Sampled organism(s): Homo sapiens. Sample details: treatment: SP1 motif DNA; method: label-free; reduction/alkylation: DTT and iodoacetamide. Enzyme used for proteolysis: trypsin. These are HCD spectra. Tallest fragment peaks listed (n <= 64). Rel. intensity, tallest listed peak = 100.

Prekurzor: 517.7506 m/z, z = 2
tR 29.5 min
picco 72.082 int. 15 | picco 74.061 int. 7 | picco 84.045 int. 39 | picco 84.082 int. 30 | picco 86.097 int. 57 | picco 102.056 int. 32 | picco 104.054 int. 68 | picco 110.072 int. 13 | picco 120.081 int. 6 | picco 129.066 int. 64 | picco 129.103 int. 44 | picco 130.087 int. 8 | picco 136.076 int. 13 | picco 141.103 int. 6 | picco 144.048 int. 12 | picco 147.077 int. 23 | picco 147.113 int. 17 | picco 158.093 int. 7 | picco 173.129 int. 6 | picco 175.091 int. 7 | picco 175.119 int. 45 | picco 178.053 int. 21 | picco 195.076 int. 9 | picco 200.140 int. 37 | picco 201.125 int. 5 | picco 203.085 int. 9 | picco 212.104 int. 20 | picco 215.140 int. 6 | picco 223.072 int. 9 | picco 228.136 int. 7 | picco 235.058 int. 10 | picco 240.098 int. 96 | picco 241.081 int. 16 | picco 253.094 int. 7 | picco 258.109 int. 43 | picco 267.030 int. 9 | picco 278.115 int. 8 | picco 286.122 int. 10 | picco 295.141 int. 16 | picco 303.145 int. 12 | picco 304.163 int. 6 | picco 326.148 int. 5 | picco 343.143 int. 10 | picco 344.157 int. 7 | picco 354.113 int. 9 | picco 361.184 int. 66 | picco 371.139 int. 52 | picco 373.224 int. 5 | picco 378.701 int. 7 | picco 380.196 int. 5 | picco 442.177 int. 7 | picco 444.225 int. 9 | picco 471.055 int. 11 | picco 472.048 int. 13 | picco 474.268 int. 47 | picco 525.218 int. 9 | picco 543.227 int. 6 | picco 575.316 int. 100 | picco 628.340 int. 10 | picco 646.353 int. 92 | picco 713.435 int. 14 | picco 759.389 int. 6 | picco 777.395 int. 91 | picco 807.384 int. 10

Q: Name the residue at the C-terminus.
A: R = arginine.

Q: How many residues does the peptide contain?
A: Length: 9 residues.

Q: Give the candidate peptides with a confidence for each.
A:
1. EQMATLGER [almost certain, 99%]

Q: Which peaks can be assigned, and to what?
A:
175.119  y1
304.163  y2
361.184  y3
474.268  y4
575.316  y5
646.353  y6
777.395  y7
258.109  b2
158.093  y1-NH3
344.157  y3-NH3
628.340  y6-H2O
759.389  y7-H2O
380.196  y7-H2O^2+
444.225  y8-H2O^2+
240.098  b2-H2O
241.081  b2-NH3
371.139  b3-H2O
442.177  b4-H2O
543.227  b5-H2O
102.056  a1
175.091  int(MA-CO)
203.085  int(MA)
215.140  int(TL)
74.061  Imm-T
84.045  Imm-E-H2O
86.097  Imm-L/I
104.054  Imm-M

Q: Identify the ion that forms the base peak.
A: The peak at m/z 575.316 belongs to y5, i.e. the last 5 residues (TLGER), charge 1+.

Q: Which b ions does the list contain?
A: b2.

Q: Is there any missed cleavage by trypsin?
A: No site was missed.